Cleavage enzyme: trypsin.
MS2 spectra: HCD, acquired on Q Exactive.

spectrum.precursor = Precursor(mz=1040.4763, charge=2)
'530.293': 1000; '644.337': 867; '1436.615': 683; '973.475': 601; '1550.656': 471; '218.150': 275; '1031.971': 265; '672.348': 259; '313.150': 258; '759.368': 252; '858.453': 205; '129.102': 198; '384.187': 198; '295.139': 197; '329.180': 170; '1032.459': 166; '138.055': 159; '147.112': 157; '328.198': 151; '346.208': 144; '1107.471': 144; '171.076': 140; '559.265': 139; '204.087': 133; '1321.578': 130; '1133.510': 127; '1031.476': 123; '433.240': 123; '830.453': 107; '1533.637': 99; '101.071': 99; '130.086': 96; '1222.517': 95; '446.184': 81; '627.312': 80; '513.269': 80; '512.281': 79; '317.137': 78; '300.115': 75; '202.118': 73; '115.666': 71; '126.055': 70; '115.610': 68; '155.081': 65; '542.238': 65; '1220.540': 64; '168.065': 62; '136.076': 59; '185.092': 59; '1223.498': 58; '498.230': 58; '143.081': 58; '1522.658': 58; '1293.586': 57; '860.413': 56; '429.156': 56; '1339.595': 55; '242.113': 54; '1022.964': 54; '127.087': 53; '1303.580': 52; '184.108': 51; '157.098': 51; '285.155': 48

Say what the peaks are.
Q immonium at 101.07, y1-H2O at 129.10, y1-NH3 at 130.09, y1 at 147.11, internal PS-CO at 157.10, internal PS at 185.09, y2 at 218.15, internal PSQ-H2O at 295.14, b2-NH3 at 300.12, internal PSQ at 313.15, b2 at 317.14, y3-H2O at 328.20, y3-NH3 at 329.18, y3 at 346.21, internal PSQA at 384.19, b3-NH3 at 429.16, y4 at 433.24, b3 at 446.18, y5-H2O at 512.28, y5-NH3 at 513.27, y5 at 530.29, b4-NH3 at 542.24, b4 at 559.27, y6-NH3 at 627.31, y6 at 644.34, b5 at 672.35, a7 at 830.45, b7 at 858.45, y8 at 860.41, b8 at 973.48, p-H2O^2+ at 1031.48, p-NH3^2+ at 1031.97, y10 at 1107.47, b9 at 1133.51, b10 at 1220.54, a11 at 1293.59, b11-H2O at 1303.58, b11 at 1321.58, b12 at 1436.62, a13 at 1522.66, b13-NH3 at 1533.64, b13 at 1550.66

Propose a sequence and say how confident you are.
C[Carbamidomethyl]REILSVDC[Carbamidomethyl]STN[Deamidated]NPSQAK (prob. 98%)

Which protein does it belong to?
Clusterin (CLU, P10909), residues 305 to 322.

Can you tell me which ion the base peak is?
The ion y5 accounts for m/z 530.293: the last 5 residues (PSQAK), charge 1+.

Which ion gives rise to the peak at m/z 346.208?
The ion at m/z 346.208 is y3, corresponding to the last 3 residues (QAK), charge 1+.

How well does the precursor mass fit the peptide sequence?
The deviation from the calculated m/z of 1040.4753 is +0.9 ppm.